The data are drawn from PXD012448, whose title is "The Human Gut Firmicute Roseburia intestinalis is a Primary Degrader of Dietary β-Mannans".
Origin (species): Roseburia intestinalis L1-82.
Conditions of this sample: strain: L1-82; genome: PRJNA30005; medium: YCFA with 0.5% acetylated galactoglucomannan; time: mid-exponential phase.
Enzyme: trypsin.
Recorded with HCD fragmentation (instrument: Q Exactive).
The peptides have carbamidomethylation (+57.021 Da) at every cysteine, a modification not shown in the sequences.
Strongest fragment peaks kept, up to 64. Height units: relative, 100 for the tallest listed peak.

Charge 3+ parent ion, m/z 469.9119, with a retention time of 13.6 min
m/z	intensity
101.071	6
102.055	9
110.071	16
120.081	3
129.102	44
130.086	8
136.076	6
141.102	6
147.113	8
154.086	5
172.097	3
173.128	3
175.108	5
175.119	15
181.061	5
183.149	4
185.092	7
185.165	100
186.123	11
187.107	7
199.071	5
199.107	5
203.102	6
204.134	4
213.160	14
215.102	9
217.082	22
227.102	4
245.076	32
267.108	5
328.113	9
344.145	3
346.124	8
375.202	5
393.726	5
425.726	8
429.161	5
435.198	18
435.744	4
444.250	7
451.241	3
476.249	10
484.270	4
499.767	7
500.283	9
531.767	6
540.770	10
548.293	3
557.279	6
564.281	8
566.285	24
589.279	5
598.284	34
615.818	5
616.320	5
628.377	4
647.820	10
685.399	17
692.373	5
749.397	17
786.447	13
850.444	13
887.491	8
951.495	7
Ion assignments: a2+ = 185.165 | y10++ = 598.284 | y10-CH4SO++ = 566.285 | y6+ = 749.397 | y6-CH4SO+ = 685.399 | y1+ = 175.119 | b2+ = 213.160 | y7+ = 850.444 | y7-CH4SO+ = 786.447 | y11++ = 647.820 | y9++ = 540.770 | y8++ = 476.249 | int(DET-H2O) = 328.113 | imm. E = 102.055 | y4-CH4SO+ = 500.283 | y4+ = 564.281 | y7++ = 425.726 | int(DET) = 346.124 | y8-CH4SO+ = 887.491 | y8-CH4SO++ = 444.250 | y8+ = 951.495 | y9-H2O++ = 531.767 | y7-CH4SO++ = 393.726 | y10-H2O++ = 589.279 | y11-CH4SO++ isotope = 616.320 | y11-CH4SO++ = 615.818 | y6++ = 375.202 | y5+ = 692.373 | y5-CH4SO+ = 628.377 | int(VDE) = 344.145
Ranked matches:
1) LVDETTGKEM(ox)IR	99%
Calculated mass: 1406.7075 Da; Precursor error: +4.5 ppm; Intensity explained: 57%; Bonds covered: 9 of 11